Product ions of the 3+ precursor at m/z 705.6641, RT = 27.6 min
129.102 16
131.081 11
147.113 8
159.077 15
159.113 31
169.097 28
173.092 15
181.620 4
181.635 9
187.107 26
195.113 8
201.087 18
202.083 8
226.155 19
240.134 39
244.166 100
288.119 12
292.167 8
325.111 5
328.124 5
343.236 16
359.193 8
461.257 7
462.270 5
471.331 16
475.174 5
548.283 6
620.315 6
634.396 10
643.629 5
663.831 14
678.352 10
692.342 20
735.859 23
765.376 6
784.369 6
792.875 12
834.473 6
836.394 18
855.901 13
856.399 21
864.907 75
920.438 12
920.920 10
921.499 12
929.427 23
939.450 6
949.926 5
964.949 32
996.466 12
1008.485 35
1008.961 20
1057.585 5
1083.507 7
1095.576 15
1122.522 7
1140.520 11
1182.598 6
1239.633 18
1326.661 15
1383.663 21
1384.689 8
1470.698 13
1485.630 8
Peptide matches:
#1 VSAEGSNSGSGSSSSEAYKVPK, 99%
Modified residues: none; Elemental formula: C86H139N25O37; Calculated mass: 2113.9764 Da; Matched intensity: 81%; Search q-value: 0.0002; Observed mass: 2113.970 Da
Assignments: y2 244.166; y18++ 864.907; b3-H2O 240.134; y20++ 964.949; a2 159.113; b2-H2O 169.097; b2 187.107; y15++ 735.859; y19++ 929.427; y14 1383.663; y18-NH3++ 856.399; y14++ 692.342; y2-H2O 226.155; y12 1239.633; y17++ 836.394; internal AE 201.087; y4 471.331; y3 343.236; y1-H2O 129.102; internal SA 159.077; y13 1326.661; y10 1095.576; internal AE-CO 173.092; y13++ 663.831; y15 1470.698; y18-H2O++ 855.901; y8 921.499; y19-H2O++ 920.438; y16++ 792.875; internal SAE 288.119; internal SA-CO 131.081; y5 634.396; y19-NH3++ 920.920; internal SN 202.083; internal YK 292.167; y1 147.113; y8++ 461.257; y7 834.473; y10++ 548.283; y11 1182.598; y12++ 620.315; y16-NH3++ 784.369; internal AYKV 462.270; y20+++ 643.629

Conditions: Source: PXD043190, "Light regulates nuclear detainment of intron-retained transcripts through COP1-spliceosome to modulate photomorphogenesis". The sample material stems from Arabidopsis thaliana. Sample details: genotype: DCS2 overexpression (YFP tag); treatment: immunoprecipitation bait DCS2 (YFP tag). Digestion protease: trypsin. Mass spectrometer Orbitrap Fusion, fragmentation HCD.